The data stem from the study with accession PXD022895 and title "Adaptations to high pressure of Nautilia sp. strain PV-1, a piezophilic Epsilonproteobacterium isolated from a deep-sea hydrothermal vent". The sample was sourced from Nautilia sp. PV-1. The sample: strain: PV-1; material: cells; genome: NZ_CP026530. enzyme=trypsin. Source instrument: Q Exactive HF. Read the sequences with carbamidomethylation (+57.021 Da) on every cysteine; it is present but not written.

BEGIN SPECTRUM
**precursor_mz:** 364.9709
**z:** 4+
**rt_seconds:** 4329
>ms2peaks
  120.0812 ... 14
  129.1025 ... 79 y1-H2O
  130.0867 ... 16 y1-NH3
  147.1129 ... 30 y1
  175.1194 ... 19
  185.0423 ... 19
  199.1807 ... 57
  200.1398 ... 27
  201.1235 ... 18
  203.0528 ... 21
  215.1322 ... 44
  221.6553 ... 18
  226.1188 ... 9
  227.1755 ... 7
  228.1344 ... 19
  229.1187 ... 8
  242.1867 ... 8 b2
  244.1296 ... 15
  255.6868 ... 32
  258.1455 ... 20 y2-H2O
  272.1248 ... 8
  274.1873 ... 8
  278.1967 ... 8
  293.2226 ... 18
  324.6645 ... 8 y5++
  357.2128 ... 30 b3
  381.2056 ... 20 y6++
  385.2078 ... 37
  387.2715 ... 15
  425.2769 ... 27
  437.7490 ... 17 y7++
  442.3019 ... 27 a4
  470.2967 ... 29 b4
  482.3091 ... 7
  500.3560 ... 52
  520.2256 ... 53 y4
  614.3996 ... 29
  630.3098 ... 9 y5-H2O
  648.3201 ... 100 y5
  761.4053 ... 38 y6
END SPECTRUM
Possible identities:
1. IKDLIIIKDEEK - 99%
Formula: C66H117N15O21
Calculated monoisotopic mass: 1455.8548 Da
Share of listed intensity explained: 47%
Backbone bonds with an ion: 8 of 11
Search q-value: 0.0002
Residues whose order the peaks leave open: I1-K2, D9-E11